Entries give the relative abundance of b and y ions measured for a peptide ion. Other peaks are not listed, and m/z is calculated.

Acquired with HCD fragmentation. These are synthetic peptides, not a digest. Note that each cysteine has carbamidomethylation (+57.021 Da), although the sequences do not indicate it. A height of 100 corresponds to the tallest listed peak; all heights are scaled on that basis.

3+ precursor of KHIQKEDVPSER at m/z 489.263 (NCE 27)
175.119:5 <y(1)+>
244.627:24 <y(4)++>
266.161:6 <b(2)+>
294.161:1 <y(5)++>
318.203:3 <b(5)++>
379.245:5 <b(3)+>
382.724:6 <b(6)++>
391.194:6 <y(3)+>
440.238:19 <b(7)++>
480.243:7 <y(8)++>
488.246:100 <y(4)+>
489.772:37 <b(8)++>
507.304:5 <b(4)+>
538.298:1 <b(9)++>
544.273:4 <y(9)++>
587.315:18 <y(5)+>
600.815:21 <y(10)++>
635.399:4 <b(5)+>
669.344:58 <y(11)++>
702.342:15 <y(6)+>
764.441:1 <b(6)+>
831.384:8 <y(7)+>
879.468:3 <b(7)+>
959.479:4 <y(8)+>
978.537:6 <b(8)+>
1087.538:4 <y(9)+>

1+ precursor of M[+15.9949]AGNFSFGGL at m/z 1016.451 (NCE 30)
189.123:6 <y(2)+>
219.080:47 <b(2)+>
246.145:19 <y(3)+>
276.101:13 <b(3)+>
390.144:85 <b(4)+>
393.213:22 <y(4)+>
480.245:10 <y(5)+>
537.213:100 <b(5)+>
624.245:25 <b(6)+>
627.314:15 <y(6)+>
771.313:13 <b(7)+>

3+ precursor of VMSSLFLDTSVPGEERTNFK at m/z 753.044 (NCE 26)
147.113:3 <y(1)+>
231.116:30 <b(2)+>
294.181:2 <y(2)+>
318.148:10 <b(3)+>
405.180:2 <b(4)+>
518.264:6 <b(5)+>
539.270:26 <y(9)++>
588.804:3 <y(10)++>
632.320:4 <y(11)++>
682.844:19 <y(12)++>
740.357:34 <y(13)++>
778.417:1 <b(7)+>
794.416:4 <y(6)+>
796.899:44 <y(14)++>
870.434:75 <y(15)++>
926.976:17 <y(16)++>
970.492:20 <y(17)++>
980.480:3 <y(8)+>
994.491:1 <b(9)+>
1014.008:100 <y(18)++>
1077.532:62 <y(9)+>
1079.528:24 <y(19)++>
1176.601:4 <y(10)+>
1263.633:4 <y(11)+>
1364.680:4 <y(12)+>
1479.707:4 <y(13)+>

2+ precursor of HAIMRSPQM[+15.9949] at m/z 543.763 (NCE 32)
166.053:32 <y(1)+>
209.103:100 <b(2)+>
322.187:13 <b(3)+>
391.165:10 <y(3)+>
453.228:3 <b(4)+>
461.240:16 <b(8)++>
478.197:3 <y(4)+>
609.329:4 <b(5)+>
634.298:8 <y(5)+>
696.361:5 <b(6)+>
765.338:26 <y(6)+>
878.422:73 <y(7)+>
921.472:12 <b(8)+>
949.459:57 <y(8)+>

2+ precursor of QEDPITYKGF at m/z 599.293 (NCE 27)
166.086:27 <y(1)+>
223.108:18 <y(2)+>
258.108:25 <b(2)+>
351.203:54 <y(3)+>
373.135:20 <b(3)+>
413.229:70 <y(7)++>
470.188:2 <b(4)+>
470.742:12 <y(8)++>
514.266:44 <y(4)+>
516.753:7 <b(9)++>
583.272:5 <b(5)+>
615.314:100 <y(5)+>
684.320:5 <b(6)+>
728.398:19 <y(6)+>
825.451:82 <y(7)+>
847.383:9 <b(7)+>
940.477:38 <y(8)+>
1069.520:8 <y(9)+>

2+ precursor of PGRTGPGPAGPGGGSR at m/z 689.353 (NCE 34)
175.119:54 <y(1)+>
311.183:64 <b(3)+>
412.230:13 <b(4)+>
455.230:18 <y(11)++>
469.252:20 <b(5)+>
483.741:15 <y(12)++>
530.268:34 <y(6)+>
587.290:42 <y(7)+>
612.316:25 <y(14)++>
623.326:24 <b(7)+>
640.826:13 <y(15)++>
755.379:47 <y(9)+>
791.416:32 <b(9)+>
812.401:13 <y(10)+>
848.437:49 <b(10)+>
909.454:79 <y(11)+>
966.475:84 <y(12)+>
1002.512:16 <b(12)+>
1059.533:18 <b(13)+>
1067.523:100 <y(13)+>
1203.587:22 <b(15)+>